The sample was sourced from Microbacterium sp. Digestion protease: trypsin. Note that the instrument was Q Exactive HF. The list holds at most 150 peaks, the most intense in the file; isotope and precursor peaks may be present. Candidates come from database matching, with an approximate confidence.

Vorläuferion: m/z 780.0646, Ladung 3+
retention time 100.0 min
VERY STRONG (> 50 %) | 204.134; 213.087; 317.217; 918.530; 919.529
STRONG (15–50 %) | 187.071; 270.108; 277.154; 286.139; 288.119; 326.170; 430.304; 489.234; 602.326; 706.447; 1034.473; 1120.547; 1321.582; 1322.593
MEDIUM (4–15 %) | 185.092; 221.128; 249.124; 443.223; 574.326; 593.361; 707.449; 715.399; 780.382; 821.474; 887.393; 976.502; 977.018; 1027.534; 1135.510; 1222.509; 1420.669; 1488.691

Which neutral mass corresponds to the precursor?
With 1.00728 as the proton mass, (m/z − 1.00728) × 3 = 2337.172 Da.

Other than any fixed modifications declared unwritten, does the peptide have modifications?
Yes, the peptide bears carbamidomethylation on C7.

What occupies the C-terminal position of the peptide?
Lysine (K).

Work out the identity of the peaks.
185.09: int. PD-28
187.07: int. GE
204.13: y2
213.09: int. PD
221.13: int. TF-28
249.12: int. TF
270.11: int. GET-18
277.15: int. LY
286.14: b3
288.12: int. GET
317.22: y3
326.17: int. PDL
430.30: y4
489.23: int. PDLY
593.36: y5
706.45: y6
707.45: y6 iso1
715.40: int. PDLYLL
821.47: y7
918.53: y8
919.53: y8 iso1
976.50: y17^2+
1222.51: b11
1321.58: b12
1322.59: b12 iso1
1420.67: b13

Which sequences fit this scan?
1. VGETFAC[Carbamidomethyl]DREGVVPDLYLLGK [very high, 99%]

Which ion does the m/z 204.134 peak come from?
Peak at m/z 204.134, assigned y2: the last 2 residues (GK), charge 1+.

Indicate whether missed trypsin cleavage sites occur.
n = 1; after R9.

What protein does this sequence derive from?
ornithine aminotransferase (rocD, A0AAJ5VAC7, Microbacterium maritypicum), residues 236 to 256; number of other genes with the same peptide: 1.